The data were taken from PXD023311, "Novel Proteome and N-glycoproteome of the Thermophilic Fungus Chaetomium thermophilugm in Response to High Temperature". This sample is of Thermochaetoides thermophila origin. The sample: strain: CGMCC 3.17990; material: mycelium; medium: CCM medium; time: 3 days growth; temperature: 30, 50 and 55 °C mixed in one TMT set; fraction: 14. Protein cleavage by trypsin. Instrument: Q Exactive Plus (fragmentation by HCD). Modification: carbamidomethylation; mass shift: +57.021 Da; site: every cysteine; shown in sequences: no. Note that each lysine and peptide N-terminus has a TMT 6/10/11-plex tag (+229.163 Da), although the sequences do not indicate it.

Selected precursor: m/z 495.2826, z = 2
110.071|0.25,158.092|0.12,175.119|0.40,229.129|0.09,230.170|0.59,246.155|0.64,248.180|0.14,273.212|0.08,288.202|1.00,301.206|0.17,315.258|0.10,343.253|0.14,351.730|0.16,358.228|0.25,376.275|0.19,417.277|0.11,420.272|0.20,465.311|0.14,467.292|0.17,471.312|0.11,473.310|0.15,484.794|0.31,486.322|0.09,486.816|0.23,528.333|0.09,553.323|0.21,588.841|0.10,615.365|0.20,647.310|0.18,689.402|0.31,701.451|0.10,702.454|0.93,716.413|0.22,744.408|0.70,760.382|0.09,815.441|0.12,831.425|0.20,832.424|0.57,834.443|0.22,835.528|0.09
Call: LQGSEAR, probability 99%
Modified residues: only the fixed ones
Molecular formula: C38[13C]4H73N12[15N]O14
Calculated mass: 988.5504 Da
Matched intensity: 36%
Bond coverage: 6 of 6
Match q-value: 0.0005
Protein match: Sugar phosphate phosphatase (CTHT_0068600, G0SH40)
Position in protein: 206-212
Fragment annotation:
y1-NH3 158.092
y1 175.119
y2-NH3 229.129
cleaved tag 230.170
y2 246.155
a1 315.258
b1 343.253
b2 471.312
b3 528.333
b4 615.365
y6 647.310
a5 716.413
b5 744.408
b6 815.441